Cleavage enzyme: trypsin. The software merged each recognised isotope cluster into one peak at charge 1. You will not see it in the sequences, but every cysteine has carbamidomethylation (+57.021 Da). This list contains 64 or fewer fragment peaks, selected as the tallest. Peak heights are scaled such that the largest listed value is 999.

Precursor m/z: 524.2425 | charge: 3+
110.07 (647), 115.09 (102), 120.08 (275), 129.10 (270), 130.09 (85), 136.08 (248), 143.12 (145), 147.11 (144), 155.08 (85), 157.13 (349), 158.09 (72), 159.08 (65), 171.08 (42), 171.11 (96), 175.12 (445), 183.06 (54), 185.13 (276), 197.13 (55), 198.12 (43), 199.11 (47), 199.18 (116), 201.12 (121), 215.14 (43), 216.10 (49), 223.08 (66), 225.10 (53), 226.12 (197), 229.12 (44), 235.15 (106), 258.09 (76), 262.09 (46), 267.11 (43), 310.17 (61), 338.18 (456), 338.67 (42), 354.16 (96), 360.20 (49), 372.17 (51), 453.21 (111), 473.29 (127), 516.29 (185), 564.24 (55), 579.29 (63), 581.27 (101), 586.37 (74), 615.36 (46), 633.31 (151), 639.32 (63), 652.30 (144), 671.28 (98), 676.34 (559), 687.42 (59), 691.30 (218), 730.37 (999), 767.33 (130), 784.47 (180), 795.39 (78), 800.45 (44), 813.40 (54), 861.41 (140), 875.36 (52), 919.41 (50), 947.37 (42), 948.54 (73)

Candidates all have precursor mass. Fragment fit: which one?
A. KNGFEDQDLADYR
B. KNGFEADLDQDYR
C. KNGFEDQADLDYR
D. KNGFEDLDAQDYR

D, KNGFEDLDAQDYR. Matching the b and y ions to the spectrum gives 4 for A, 4 for B, 4 for C and 8 for D.

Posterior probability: 0.99
Assignments:
  175.12 y1
  338.18 y2
  453.21 y3
  581.27 y4
  652.30 y5
  767.33 y6
  691.30 b6
  919.41 b8
  158.09 y1-NH3
  564.24 y4-NH3
  226.12 b2-NH3
  120.08 imm. F
  136.08 imm. Y